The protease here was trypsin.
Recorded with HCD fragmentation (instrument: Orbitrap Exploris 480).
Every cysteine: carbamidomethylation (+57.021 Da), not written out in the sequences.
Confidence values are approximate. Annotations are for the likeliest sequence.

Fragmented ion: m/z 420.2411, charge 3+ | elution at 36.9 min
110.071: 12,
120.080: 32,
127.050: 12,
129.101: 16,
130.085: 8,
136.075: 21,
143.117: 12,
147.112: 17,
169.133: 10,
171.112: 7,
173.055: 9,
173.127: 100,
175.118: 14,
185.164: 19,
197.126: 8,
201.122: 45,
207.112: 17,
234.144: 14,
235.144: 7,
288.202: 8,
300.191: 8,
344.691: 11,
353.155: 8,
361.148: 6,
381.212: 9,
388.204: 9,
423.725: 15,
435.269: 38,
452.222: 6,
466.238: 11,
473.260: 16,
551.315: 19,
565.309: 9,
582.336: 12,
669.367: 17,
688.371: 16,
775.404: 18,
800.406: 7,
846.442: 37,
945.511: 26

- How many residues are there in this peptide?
  A total of 12 residues.

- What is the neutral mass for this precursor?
  (m/z − 1.00728) × 3 = 1257.701 Da.

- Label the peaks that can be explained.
  147.112: y1+
234.144: y2+
381.212: y3+
551.315: y5+
688.371: y6+
344.691: y6++
775.404: y7+
388.204: y7++
846.442: y8+
423.725: y8++
945.511: y9+
473.260: y9++
201.122: b2+
129.101: y1-H2O+
130.085: y1-NH3+
173.127: a2+
143.117: internal-VA-CO
171.112: internal-VA
300.191: internal-SIV
353.155: internal-ASHG
110.071: immonium H
120.080: immonium F

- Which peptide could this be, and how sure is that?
  ISIVASHGIFSK (confident, 99%)

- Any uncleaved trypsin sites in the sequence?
  The peptide contains none.

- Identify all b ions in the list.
  b2.

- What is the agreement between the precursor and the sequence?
  A theoretical m/z of 420.2433 puts the error at -5.3 ppm.

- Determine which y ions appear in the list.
  y1, y2, y3, y5, y6, y7, y8 and y9.